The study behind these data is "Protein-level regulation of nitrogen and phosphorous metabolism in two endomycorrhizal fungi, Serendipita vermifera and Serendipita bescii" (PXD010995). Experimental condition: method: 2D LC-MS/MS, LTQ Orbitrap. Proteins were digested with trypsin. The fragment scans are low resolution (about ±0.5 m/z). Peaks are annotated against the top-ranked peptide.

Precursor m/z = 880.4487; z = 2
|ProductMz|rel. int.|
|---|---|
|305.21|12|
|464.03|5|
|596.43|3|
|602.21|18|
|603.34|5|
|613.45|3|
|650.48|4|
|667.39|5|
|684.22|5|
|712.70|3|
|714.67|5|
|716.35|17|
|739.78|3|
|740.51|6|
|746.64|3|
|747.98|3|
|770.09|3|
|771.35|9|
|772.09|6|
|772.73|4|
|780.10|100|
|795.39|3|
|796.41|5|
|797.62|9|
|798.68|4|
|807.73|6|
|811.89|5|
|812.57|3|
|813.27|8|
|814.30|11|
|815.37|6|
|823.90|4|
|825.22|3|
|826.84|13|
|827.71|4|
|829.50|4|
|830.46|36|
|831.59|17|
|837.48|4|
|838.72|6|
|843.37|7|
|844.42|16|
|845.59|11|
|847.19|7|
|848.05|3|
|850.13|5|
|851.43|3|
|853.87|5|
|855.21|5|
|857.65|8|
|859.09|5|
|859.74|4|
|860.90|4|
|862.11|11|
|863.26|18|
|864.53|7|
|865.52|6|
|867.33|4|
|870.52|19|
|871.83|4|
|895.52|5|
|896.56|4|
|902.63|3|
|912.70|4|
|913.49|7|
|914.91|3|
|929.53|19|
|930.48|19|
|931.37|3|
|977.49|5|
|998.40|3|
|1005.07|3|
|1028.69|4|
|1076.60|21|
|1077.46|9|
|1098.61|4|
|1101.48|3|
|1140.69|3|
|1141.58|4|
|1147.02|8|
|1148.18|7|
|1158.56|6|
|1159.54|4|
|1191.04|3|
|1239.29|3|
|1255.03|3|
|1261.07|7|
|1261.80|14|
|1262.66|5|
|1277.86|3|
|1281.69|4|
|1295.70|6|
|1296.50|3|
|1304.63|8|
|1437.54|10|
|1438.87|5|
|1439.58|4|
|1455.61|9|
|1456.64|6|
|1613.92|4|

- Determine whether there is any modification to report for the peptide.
  No modification to report.

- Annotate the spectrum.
  305.21 -> y3 | 602.21 -> y6 | 716.35 -> y7 | 830.46 -> y8 | 929.53 -> y9 | 1076.60 -> y10 | 1261.80 -> y12 | 780.10 -> y15(2+) | 613.45 -> b6 | 1158.56 -> b11 | 1455.61 -> b14 | 1613.92 -> b16 | 596.43 -> b6-NH3 | 667.39 -> b7-NH3 | 814.30 -> b8-NH3 | 913.49 -> b9-NH3 | 1141.58 -> b11-NH3 | 603.34 -> y6+i | 815.37 -> b8-NH3+i | 831.59 -> y8+i | 1077.46 -> y10+i | 1159.54 -> b11+i | 1262.66 -> y12+i | 1456.64 -> b14+i

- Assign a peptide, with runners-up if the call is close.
  SNPSLNAFVNNPTVSAK
Match probability: 99%

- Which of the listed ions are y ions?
  y3, y6, y7, y8, y9, y10, y12 and y15.

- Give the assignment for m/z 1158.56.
  Ion b11 is the peak at m/z 1158.56: the first 11 residues (SNPSLNAFVNN), charge 1+.

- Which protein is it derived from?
  ATP synthase subunit 5, mitochondrial (M408DRAFT_15597, A0A0C3BF16), residues 58 to 74.